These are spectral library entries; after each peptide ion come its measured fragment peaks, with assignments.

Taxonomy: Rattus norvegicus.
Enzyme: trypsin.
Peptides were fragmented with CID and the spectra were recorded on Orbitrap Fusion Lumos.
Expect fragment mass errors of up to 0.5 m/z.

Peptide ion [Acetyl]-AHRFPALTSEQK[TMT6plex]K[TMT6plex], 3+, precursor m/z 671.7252
(230.26,6)
(248.21,4)
(367.35,3)
(376.23,6) "y(1)"
(390.18,8) "b(3)-17"
(407.18,7) "b(3)"
(422.80,3)
(431.50,18) "y(3)^2 or y(7)^3"
(495.97,4)
(509.19,3)
(537.24,5) "b(4)-17"
(539.37,6)
(554.28,3) "b(4)"
(588.71,3)
(589.80,9) "y(6)^2"
(619.05,3)
(619.78,4)
(622.86,5)
(628.53,10)
(634.29,7)
(640.08,13)
(646.58,3) "y(7)^2"
(650.53,5)
(651.34,4)
(652.49,2)
(657.30,14)
(660.07,9)
(661.85,4)
(665.90,41) "precursor-18^3"
(666.50,24)
(682.29,12) "y(8)^2"
(683.34,6)
(684.19,2)
(705.49,2)
(723.80,3)
(730.60,45) "y(9)^2"
(731.55,5)
(733.52,3) "y(2)"
(795.16,3)
(804.19,41) "y(10)^2"
(805.23,5)
(819.77,16) "b(12)^2"
(828.66,11)
(835.45,3) "b(7)"
(849.22,5)
(851.30,3)
(861.58,4) "y(3)"
(873.40,3)
(874.11,5)
(883.58,12)
(884.47,3)
(892.70,19)
(915.55,3)
(916.51,3)
(919.02,5)
(919.93,18)
(920.80,11)
(921.71,6)
(928.32,100)
(929.18,77)
(930.19,44)
(931.04,7)
(1152.60,6) "b(10)"
(1153.66,4) "b(10)+i"
How sure: 0.99

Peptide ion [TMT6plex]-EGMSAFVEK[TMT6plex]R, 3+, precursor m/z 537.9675
(175.18,4) "y(1)"
(230.22,21)
(266.77,54) "y(2)^2"
(313.39,3)
(343.23,7)
(344.29,4)
(359.20,5) "b(1)"
(376.27,8)
(377.27,4)
(380.73,3) "y(4)^2"
(415.24,3)
(426.57,6)
(456.12,4)
(472.38,6)
(481.36,4)
(490.29,9) "y(6)^2"
(501.99,4)
(506.51,3)
(511.61,56)
(515.43,7)
(516.53,10)
(524.02,5)
(525.73,6)
(527.91,3)
(528.96,14)
(532.05,19)
(533.13,6)
(547.32,5) "b(3)"
(561.87,5)
(574.39,4)
(585.35,8)
(601.40,4)
(616.22,4) "b(4)-18"
(619.39,5)
(626.58,6)
(627.59,23) "y(9)^2"
(634.28,6) "b(4)"
(635.38,4)
(642.02,11)
(644.34,8) "y(3)-17"
(664.60,4)
(683.01,5)
(692.04,24)
(705.33,22) "b(5)"
(706.13,5) "b(5)+i"
(718.59,6)
(719.47,32) "b(9)^2"
(720.21,10)
(720.92,5)
(727.26,39)
(728.07,100)
(729.12,54)
(729.95,15)
(732.39,14)
(733.42,3)
(743.45,4) "y(4)-17"
(852.37,12) "b(6)"
(853.39,4) "b(6)+i"
(916.50,14)
(917.61,11)
(918.60,6)
(951.55,5) "b(7)"
(1080.53,21) "b(8)"
(1081.52,6) "b(8)+i"
How sure: 0.98